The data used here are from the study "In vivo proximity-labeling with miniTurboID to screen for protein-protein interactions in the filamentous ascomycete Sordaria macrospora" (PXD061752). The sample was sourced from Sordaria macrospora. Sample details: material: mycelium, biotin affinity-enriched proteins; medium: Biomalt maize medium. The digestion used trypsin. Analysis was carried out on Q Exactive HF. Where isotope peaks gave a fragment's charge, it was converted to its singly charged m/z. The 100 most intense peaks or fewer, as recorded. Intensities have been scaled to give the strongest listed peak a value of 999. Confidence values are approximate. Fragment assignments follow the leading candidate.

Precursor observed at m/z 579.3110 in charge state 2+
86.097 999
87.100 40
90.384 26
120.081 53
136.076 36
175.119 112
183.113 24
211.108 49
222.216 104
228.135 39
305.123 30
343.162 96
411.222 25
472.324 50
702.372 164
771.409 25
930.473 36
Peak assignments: 175.119: y1 +R, 472.324: y4 +AIL, 702.372: y6 +DD, 930.473: y8 +DI, 228.135: b2 +IN, 343.162: b3 +D, 211.108: b2-NH3, 86.097: immonium L/I, 87.100: immonium L/I M+1
Sequences that fit: {"INDIDDAILR": 0.99}
Modifications: none; Formula: C49H84N14O18; Calculated mass: 1156.6088 Da; Intensity explained: 83%; Backbone bonds with an ion: 5 of 9